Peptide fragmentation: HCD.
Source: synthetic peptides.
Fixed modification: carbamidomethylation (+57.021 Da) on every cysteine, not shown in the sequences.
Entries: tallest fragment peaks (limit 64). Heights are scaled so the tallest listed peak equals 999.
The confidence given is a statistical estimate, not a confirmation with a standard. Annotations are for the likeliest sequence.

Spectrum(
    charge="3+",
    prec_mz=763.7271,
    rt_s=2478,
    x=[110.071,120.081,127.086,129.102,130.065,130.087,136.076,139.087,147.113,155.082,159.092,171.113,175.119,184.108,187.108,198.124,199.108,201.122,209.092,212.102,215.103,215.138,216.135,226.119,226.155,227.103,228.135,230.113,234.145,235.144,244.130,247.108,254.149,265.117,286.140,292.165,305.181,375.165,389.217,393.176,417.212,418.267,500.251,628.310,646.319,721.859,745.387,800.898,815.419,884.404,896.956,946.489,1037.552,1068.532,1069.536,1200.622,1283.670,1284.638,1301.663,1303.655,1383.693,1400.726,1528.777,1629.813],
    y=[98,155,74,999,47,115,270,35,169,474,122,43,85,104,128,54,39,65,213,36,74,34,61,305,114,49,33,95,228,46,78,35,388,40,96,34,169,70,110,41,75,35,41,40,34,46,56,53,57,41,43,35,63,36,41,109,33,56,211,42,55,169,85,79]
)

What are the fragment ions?
147.113  y1
234.145  y2
305.181  y3
418.267  y4
1037.552  y8
1200.622  y9
1301.663  y10
1400.726  y11
1528.777  y12
815.419  y13++
896.956  y14++
946.489  y15++
244.130  b2
129.102  y1-H2O
130.087  y1-NH3
201.122  y4-NH3++
1283.670  y10-H2O
1284.638  y10-NH3
1383.693  y11-NH3
226.119  b2-H2O
227.103  b2-NH3
216.135  a2
254.149  int PGV
375.165  int YTQ-H2O
393.176  int YTQ
417.212  int PGVY
646.319  int PGVYTQ
136.076  imm(Y)
159.092  imm(W)

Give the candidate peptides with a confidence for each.
1. DKPGVYTQVTYYRNWIASK: 99%

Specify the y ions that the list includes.
y1, y2, y3, y4, y8, y9, y10, y11, y12, y13, y14 and y15.